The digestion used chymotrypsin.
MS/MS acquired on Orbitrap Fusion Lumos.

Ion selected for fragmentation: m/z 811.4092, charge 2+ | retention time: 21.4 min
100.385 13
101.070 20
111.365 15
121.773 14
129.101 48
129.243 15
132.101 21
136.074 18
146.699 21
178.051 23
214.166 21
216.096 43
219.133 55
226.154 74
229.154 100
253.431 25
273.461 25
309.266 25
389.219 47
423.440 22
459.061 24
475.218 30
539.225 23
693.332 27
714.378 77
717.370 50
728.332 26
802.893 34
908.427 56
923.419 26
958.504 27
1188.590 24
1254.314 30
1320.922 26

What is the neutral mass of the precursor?
That works out to 1620.804 Da: (m/z − 1.00728) × 2.

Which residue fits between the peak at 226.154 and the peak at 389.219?
The peaks are 163.065 apart, matching tyrosine (Y) with residue mass 163.063.

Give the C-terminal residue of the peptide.
Leucine or isoleucine [L/I].

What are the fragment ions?
132.101	y1
219.133	y2
908.427	y8
226.154	b2
389.219	b3
714.378	b6
958.504	b8
1188.590	b10
693.332	b12-H2O^2+
802.893	parent-NH3^2+
216.096	int(SQ)
475.218	int(EPFT)
101.070	imm(Q)
136.074	imm(Y)

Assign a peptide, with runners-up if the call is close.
{"PKYPVEPFTESQSL": "firm, 99%"}

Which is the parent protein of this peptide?
Beta-casein (CSN2, P02666, Bos taurus), residues 127 to 140.

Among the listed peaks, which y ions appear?
y1, y2 and y8.